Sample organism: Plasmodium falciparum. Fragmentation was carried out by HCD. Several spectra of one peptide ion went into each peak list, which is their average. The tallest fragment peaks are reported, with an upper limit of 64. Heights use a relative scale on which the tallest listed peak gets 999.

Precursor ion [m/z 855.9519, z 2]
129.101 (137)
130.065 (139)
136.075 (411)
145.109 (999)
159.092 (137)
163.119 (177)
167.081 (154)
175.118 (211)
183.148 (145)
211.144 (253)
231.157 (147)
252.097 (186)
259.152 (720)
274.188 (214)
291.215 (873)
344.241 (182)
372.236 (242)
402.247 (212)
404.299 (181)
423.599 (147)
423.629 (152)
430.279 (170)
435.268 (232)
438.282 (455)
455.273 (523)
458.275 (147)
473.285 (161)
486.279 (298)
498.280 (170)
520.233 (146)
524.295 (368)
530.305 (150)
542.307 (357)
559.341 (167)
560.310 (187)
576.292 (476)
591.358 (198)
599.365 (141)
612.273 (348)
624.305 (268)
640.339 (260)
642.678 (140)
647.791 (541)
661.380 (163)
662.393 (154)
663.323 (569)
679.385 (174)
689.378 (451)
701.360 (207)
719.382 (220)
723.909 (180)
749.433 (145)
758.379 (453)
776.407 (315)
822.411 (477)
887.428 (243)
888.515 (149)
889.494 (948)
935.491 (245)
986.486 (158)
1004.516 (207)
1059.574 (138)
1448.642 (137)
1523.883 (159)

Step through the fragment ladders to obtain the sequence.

Precursor m/z 855.9519 at 2+ works out to 1709.889 Da neutral mass.

y series read C-terminus first; origin at water plus a proton (19.018):
y1 175.118: +156.100 = R
y ion 576.292: +401.174 = unidentified residues
y ion 663.323: +87.031 = S
y ion 776.407: +113.084 = L/I
y ion 889.494: +113.087 = L/I
y ion 1004.516: +115.022 = D
The last y ion falls 706.38 short of MH+, which corresponds to unidentified residues

With a proton (1.007) as the starting point, the b ladder from the N-terminus reads:
b1 259.152: +258.145 = N with the terminal +144.10
b2 372.236: +113.084 = L/I
b3 473.285: +101.049 = T
b4 560.310: +87.025 = S
b6 822.411: +262.101 = a mass that would fit D + F
b7 935.491: +113.080 = L/I

Given the precursor mass, the b ion at 560.310 and the y ion at 1004.516 break bonds that are 147.08 apart: F

From these steps alone: [+144.1021]-NLTSFDLLS[401.174]R. Leu and Ile weigh the same, so both are written L.

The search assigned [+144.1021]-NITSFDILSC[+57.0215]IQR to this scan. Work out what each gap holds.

- C[+57.0215]IQ: calculated 401.173, observed 401.174
Peptide mass: 1709.889 Da (calculated).

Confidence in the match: confident
Explained peaks:
ion	m/z
y1+	175.118
y4+	576.292
y5+	663.323
y6+	776.407
y7+	889.494
y8+	1004.516
b1+	259.152
b2+	372.236
b3+	473.285
b4+	560.310
b6+	822.411
b7+	935.491
b3-H2O+	455.273
b4-H2O+	542.307
b5-H2O+	689.378
a1+	231.157
a2+	344.241
cleaved tag	145.109